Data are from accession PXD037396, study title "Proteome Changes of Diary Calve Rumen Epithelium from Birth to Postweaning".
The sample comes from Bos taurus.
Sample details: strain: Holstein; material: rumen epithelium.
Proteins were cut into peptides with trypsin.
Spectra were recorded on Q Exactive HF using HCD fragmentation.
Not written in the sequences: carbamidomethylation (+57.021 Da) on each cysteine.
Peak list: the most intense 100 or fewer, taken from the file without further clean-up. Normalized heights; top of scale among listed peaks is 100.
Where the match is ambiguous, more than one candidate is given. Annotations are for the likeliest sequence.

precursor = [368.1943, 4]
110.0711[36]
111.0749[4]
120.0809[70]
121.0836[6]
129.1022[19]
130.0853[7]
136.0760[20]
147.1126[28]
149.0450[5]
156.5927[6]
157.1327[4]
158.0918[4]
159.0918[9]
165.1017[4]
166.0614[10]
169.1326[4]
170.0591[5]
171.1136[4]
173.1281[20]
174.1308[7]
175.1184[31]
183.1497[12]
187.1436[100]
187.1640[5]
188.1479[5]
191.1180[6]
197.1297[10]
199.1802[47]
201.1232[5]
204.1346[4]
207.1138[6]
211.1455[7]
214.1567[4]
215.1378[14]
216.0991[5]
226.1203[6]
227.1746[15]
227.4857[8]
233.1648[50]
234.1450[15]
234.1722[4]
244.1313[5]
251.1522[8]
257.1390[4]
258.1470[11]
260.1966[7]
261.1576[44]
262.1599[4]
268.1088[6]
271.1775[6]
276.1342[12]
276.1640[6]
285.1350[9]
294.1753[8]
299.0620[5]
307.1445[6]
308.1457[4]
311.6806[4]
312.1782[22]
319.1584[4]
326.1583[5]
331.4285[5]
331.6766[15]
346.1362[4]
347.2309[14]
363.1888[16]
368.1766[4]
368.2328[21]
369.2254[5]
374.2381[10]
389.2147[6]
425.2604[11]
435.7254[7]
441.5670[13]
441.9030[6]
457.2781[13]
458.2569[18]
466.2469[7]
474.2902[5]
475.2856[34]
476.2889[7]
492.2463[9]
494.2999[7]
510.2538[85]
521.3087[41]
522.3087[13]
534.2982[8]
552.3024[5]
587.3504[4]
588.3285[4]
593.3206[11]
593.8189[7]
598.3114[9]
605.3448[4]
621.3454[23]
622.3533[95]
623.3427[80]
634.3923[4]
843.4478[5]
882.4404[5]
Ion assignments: 110.0711: imm(H), 111.0749: imm(H) M+1, 120.0809: imm(F), 121.0836: imm(F) M+1, 136.0760: imm(Y), 156.5927: y(2)(2+), 158.0918: y(1)-NH3, 159.0918: imm(W), 175.1184: y(1), 257.1390: a(2), 285.1350: b(2), 312.1782: y(2), 331.4285: y(10)(4+), 425.2604: y(3), 441.5670: y(10)(3+), 441.9030: y(10)(3+) M+1, 588.3285: y(4), 593.3206: y(9)(2+), 593.8189: y(9)(2+) M+1, 843.4478: y(7), 882.4404: b(7)
Candidate sequences: {"FHWRPTGYIHR": 0.99}
PTMs: none
Chemical formula: C70H96N22O14
Error: +0.3 ppm
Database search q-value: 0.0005
Protein: Histidine-rich glycoprotein (Fragments) (HRG, P33433)
Measured neutral mass: 1468.748 Da
Residues the ladder does not order: W3-R4, P5-G7